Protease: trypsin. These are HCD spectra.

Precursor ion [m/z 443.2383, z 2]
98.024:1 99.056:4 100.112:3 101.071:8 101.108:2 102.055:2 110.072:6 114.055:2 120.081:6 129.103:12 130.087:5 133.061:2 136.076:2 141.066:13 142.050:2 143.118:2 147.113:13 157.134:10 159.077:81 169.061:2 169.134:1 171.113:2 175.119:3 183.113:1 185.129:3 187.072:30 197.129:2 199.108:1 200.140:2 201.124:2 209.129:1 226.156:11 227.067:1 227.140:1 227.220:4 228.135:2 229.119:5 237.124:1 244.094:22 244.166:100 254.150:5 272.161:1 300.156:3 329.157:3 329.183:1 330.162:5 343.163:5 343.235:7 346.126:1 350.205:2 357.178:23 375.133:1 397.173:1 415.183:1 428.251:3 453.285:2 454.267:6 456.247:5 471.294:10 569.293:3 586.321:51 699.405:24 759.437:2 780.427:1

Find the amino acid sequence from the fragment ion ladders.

At charge 2+, a precursor m/z of 443.2383 gives a neutral mass of 884.462 Da.

y ions: C-terminus first, starting mass water plus a proton (19.018):
y1 147.113: +128.095 = K
y2 244.166: +97.053 = P
y3 343.235: +99.069 = V
y4 471.294: +128.059 = Q
y5 586.321: +115.027 = D
y6 699.405: +113.084 = L/I
Last y ion to whole peptide (MH+): 186.06 = a gap that may be W, or A + D, or E + G (this step gives no order)

Take a proton (1.007) as the start and read the b series from the N-terminus:
b? 187.072: +186.065 = a gap that may be W, or A + D, or E + G (this step gives no order)
b? 300.156: +113.084 = L/I
b? 415.183: +115.027 = D

These singly charged ions give only part of the sequence: (186.065 Da)LDQVPK. I and L are not distinguished.

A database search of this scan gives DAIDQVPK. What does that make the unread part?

186.065 Da is DA, whose residues add up to 186.064.
Whole peptide: calculated 884.460 Da, measured 884.462.

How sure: 99%
Fragment assignments: 101.071 (immonium Q); 101.108 (immonium K); 129.103 (y1-H2O); 130.087 (y1-NH3); 147.113 (y1); 157.134 (int. AI-CO); 159.077 (a2); 169.061 (b2-H2O); 169.134 (int. VP-CO); 185.129 (int. AI); 187.072 (b2); 197.129 (int. VP); 200.140 (int. QV-CO); 201.124 (int. ID-CO); 226.156 (y2-H2O); 227.140 (y2-NH3); 228.135 (int. QV); 229.119 (int. ID); 244.094 (int. DQ); 244.166 (y2); 272.161 (a3); 300.156 (b3); 343.163 (int. DQV); 343.235 (y3); 350.205 (y6²⁺); 357.178 (int. IDQ); 397.173 (b4-H2O); 415.183 (b4); 453.285 (y4-H2O); 454.267 (y4-NH3); 456.247 (int. IDQV); 471.294 (y4); 569.293 (y5-NH3); 586.321 (y5); 699.405 (y6)